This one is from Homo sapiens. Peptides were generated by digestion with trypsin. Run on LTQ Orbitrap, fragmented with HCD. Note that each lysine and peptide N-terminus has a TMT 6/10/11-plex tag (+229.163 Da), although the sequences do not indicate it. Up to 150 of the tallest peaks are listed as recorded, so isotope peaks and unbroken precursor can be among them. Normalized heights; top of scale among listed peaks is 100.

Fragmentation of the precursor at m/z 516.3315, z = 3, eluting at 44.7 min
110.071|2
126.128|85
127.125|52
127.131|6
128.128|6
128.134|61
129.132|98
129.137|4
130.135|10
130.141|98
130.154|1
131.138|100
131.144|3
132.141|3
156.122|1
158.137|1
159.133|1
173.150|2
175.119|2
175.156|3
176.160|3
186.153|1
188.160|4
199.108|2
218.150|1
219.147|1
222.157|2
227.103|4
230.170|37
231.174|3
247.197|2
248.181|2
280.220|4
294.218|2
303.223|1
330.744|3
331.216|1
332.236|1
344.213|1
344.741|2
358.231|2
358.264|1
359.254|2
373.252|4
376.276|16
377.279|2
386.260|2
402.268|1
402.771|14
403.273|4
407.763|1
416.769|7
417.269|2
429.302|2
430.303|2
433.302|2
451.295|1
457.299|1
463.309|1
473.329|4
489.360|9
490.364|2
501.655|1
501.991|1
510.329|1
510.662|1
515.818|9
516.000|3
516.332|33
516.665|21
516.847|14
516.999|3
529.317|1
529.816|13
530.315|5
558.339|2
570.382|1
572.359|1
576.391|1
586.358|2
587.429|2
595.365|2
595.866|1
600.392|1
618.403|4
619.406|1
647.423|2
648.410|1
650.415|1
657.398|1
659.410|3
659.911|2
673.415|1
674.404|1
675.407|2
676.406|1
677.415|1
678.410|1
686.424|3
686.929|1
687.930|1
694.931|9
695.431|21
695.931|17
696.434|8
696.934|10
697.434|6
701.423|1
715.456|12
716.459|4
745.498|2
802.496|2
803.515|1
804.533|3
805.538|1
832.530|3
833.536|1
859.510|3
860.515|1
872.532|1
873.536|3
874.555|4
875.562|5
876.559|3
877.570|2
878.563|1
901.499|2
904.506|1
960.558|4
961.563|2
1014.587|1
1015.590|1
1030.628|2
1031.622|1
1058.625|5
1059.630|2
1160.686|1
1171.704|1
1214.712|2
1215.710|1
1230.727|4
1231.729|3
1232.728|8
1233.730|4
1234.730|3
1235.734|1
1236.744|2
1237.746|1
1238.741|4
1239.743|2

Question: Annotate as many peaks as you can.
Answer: [(126.13, "reporter ion"), (127.13, "reporter ion"), (127.13, "reporter ion"), (128.13, "reporter ion"), (128.13, "reporter ion"), (129.13, "reporter ion"), (129.14, "reporter ion"), (130.14, "reporter ion"), (130.14, "reporter ion"), (131.14, "reporter ion"), (131.14, "reporter ion"), (132.14, "reporter ion M+1"), (230.17, "cleaved tag"), (231.17, "cleaved tag M+1"), (294.22, "b1++"), (344.74, "b2++"), (358.23, "y4++"), (358.26, "y1-H2O+"), (373.25, "b3++"), (376.28, "y1+"), (377.28, "y1+ M+1"), (407.76, "b4-H2O++"), (416.77, "b4++"), (417.27, "b4++ M+1"), (489.36, "y2+"), (490.36, "y2+ M+1"), (510.33, "p-H2O+++"), (510.66, "p-H2O+++ M+1"), (516.33, "p+++"), (516.67, "p+++ M+1"), (517.00, "p+++ M+2"), (529.82, "b6++"), (530.32, "b6++ M+1"), (586.36, "b7++"), (587.43, "b1+"), (600.39, "y3-H2O+"), (618.40, "y3+"), (619.41, "y3+ M+1"), (715.46, "y4+"), (716.46, "y4+ M+1"), (745.50, "b3+"), (804.53, "a4+"), (805.54, "a4+ M+1"), (832.53, "b4+"), (833.54, "b4+ M+1"), (859.51, "y6+"), (860.52, "y6+ M+1"), (960.56, "y7+"), (961.56, "y7+ M+1"), (1030.63, "a6+"), (1031.62, "a6+ M+1"), (1058.63, "b6+"), (1059.63, "b6+ M+1"), (1171.70, "b7+")]

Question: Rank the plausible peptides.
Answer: KTGSPEIK, 0.99

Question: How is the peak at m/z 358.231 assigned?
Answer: For m/z 358.231, the assignment is y4++: the last 4 residues (PEIK), charge 2+.

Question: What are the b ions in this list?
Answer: b1, b2, b3, b4, b6 and b7.

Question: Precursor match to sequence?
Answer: With a calculated m/z of 516.3306, the error comes to +1.8 ppm.